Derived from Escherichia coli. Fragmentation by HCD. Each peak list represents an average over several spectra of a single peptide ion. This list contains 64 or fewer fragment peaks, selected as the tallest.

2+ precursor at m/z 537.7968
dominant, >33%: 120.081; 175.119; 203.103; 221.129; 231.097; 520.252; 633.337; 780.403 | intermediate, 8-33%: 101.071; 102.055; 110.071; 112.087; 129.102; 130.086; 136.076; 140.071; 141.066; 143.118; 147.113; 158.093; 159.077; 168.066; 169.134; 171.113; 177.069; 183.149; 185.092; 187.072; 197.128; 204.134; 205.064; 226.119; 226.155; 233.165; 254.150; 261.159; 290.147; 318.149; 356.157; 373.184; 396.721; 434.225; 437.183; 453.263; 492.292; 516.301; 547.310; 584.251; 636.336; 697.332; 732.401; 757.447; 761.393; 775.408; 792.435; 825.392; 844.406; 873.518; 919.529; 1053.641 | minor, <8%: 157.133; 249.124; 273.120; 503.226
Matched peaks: 147.11 -> y1 +K; 204.13 -> y2 +G; 434.23 -> y4 +TE; 547.31 -> y5 +L; 757.45 -> y7 +PI; 205.06 -> b2 +M[+15.9949]G; 318.15 -> b3 +L; 129.10 -> y1-H2O; 130.09 -> y1-NH3; 141.07 -> b2-CH4SO; 254.15 -> b3-CH4SO; 177.07 -> a2; 102.06 -> imm(E)
Top candidate: M[+15.9949]GLPILTEGK
ID confidence: probable
Alternatives: none found
Formula: C47H83N11O15S
Share of listed intensity explained: 15%
Bonds covered: 6 of 9
Source protein: Septum site-determining protein MinC (minC, P18196)
Taxon: Escherichia coli
Order not shown by the fragments: M1-G2, P4-I5, T7-E8